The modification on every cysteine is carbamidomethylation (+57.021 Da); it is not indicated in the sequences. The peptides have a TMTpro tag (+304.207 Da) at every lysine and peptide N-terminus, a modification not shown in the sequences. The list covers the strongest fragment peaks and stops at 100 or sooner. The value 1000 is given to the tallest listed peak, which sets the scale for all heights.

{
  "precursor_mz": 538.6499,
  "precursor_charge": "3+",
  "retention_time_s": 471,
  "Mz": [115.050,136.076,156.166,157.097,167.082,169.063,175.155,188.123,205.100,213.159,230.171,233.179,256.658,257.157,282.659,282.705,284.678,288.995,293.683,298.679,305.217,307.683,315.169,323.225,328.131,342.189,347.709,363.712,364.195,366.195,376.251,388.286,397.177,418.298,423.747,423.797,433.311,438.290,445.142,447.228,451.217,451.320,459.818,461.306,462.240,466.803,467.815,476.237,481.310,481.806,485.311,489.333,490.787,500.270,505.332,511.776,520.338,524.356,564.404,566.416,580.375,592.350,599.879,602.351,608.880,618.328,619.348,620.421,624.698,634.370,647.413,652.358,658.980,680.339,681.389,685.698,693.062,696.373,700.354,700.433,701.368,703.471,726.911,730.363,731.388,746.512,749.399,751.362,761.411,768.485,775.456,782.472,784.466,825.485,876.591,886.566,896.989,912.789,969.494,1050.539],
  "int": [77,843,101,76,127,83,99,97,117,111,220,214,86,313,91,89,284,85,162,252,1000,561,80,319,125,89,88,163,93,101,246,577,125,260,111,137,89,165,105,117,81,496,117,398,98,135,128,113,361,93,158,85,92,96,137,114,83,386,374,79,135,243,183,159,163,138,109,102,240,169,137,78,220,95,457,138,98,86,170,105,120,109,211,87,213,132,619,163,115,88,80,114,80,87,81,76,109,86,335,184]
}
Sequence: no reliable match

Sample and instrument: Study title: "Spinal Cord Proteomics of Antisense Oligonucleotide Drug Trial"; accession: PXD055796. Sampled organism(s): Homo sapiens. The sample: run type: fraction series; material: spinal cord tissue; extract: high-pH reversed-phase peptide fraction; fraction: 87. Protein cleavage by trypsin. Acquisition details: instrument Orbitrap Astral, fragmentation HCD.